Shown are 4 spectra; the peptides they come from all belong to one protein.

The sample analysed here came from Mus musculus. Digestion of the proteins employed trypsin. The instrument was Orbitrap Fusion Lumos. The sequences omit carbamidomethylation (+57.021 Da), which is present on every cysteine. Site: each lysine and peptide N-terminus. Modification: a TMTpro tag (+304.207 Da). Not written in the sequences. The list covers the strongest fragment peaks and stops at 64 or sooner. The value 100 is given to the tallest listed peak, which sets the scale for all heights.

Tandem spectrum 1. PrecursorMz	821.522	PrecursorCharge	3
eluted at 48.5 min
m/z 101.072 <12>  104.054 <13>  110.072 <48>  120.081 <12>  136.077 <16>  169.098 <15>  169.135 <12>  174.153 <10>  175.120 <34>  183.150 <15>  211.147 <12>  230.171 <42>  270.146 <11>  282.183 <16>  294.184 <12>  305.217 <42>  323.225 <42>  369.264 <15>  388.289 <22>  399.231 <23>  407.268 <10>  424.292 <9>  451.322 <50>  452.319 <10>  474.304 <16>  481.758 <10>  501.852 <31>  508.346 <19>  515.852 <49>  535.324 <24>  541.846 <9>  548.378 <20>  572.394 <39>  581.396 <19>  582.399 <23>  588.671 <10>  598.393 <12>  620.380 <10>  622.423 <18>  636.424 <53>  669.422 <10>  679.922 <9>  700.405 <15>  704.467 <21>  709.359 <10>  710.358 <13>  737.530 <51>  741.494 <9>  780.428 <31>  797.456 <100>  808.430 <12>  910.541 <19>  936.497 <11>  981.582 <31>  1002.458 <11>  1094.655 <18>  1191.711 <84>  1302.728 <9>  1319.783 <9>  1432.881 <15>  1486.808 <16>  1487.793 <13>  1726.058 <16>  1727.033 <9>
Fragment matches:
175.120 y1
474.304 y4
700.405 y6
797.456 y7
399.231 y7^2+
910.541 y8
981.582 y9
1094.655 y10
1191.711 y11
1319.783 y12
369.264 b1^2+
515.852 b4^2+
572.394 b5^2+
636.424 b6^2+
741.494 b8^2+
780.428 y7-NH3
183.150 internal PL-CO
211.147 internal PL
282.183 internal PLA
294.184 internal PPV
407.268 internal PPVL
535.324 internal PPVLQ
101.072 imm. Q
305.217 tag ion
Peptide matches: {"KPPVLQPLALPPELSVR": 0.99}

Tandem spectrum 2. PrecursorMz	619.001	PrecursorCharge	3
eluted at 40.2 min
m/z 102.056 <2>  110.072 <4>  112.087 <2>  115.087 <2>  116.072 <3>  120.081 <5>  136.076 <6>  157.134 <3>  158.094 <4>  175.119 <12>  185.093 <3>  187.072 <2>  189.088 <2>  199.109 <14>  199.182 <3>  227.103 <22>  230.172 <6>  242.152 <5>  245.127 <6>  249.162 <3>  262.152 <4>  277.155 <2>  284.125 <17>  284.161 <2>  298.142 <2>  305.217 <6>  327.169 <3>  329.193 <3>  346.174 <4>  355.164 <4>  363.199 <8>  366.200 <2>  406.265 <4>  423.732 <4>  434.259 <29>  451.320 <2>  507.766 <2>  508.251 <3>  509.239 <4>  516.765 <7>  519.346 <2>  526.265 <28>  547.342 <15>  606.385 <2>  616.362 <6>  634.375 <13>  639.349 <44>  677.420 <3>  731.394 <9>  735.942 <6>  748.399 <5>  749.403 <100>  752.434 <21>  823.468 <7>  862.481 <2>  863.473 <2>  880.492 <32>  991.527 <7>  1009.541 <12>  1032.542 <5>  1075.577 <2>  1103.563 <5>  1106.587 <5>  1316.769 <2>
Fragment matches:
175.119 y1
262.152 y2
363.199 y3
526.265 y4
639.349 y5
752.434 y6
823.468 y7
880.492 y8
1009.541 y9
1106.587 y10
434.259 b1
547.342 b2
634.375 b3
749.403 b4
1103.563 b8
158.094 y1-NH3
245.127 y2-NH3
346.174 y3-NH3
508.251 y4-H2O
509.239 y4-NH3
862.481 y8-H2O
863.473 y8-NH3
991.527 y9-H2O
616.362 b3-H2O
731.394 b4-H2O
406.265 a1
519.346 a2
606.385 a3
187.072 internal EG
189.088 internal TS
199.109 internal PE-CO
227.103 internal PE
242.152 internal GAI
249.162 internal IY-CO
277.155 internal IY
284.125 internal PEG
355.164 internal PEGA
102.056 imm. E
112.087 imm. R-NH3
136.076 imm. Y
305.217 tag ion
Peptide matches: {"ELSDPEGAIIYTSR": 0.99}

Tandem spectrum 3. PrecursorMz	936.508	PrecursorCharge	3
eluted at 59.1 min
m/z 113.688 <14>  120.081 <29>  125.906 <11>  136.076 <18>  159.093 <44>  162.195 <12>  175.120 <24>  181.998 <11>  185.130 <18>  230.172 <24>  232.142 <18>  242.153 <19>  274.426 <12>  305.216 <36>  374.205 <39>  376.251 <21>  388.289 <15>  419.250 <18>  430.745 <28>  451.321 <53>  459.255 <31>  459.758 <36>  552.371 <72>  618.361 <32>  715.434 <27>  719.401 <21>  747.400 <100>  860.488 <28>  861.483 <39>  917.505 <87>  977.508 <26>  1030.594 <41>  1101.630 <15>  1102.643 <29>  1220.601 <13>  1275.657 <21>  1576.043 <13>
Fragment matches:
451.321 y1
552.371 y2
715.434 y3
376.251 b1
618.361 b3
747.400 b4
860.488 b5
917.505 b6
1030.594 b7
1101.630 b8
719.401 a4
185.130 internal LA
242.153 internal GLA
120.081 imm. F
136.076 imm. Y
159.093 imm. W
305.216 tag ion
Peptide matches: {"ANQELGLALDSWDLDFYTK": 0.90}

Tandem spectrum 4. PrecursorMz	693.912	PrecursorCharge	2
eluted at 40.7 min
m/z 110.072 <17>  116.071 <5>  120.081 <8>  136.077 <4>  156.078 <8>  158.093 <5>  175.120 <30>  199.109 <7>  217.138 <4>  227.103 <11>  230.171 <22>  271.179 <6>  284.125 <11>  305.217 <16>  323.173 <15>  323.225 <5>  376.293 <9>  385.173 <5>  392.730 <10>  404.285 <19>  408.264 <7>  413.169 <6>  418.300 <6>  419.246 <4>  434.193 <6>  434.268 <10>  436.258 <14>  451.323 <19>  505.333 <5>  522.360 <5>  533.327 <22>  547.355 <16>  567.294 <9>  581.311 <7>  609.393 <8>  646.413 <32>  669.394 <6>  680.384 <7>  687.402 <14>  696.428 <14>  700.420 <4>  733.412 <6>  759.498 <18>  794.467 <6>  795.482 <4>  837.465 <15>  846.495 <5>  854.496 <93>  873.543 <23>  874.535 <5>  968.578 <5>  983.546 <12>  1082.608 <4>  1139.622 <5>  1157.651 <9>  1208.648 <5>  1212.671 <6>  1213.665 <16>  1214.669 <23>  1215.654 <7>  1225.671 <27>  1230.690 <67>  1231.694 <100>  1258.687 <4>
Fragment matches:
175.120 y1
419.246 y3
700.420 y6
854.496 y8
983.546 y9
404.285 b1
533.327 b2
687.402 b4
968.578 b7
158.093 y1-NH3
271.179 y2-NH3
669.394 b4-H2O
376.293 a1
505.333 a2
284.125 internal EPG
323.173 internal PGPA
436.258 internal PGPAL
567.294 internal PGPALM
305.217 tag ion
Peptide matches: {"VEPGPALMLR": 0.99}

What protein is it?
Phosphoribosylformylglycinamidine synthase (Pfas, Q5SUR0).

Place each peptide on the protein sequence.
ANQELGLALDSWDLDFYTK (187-205), ELSDPEGAIIYTSR (528-541), KPPVLQPLALPPELSVR (645-661), VEPGPALMLR (1210-1219).

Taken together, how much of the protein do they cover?
In residues: 60 of 1337, or 4%.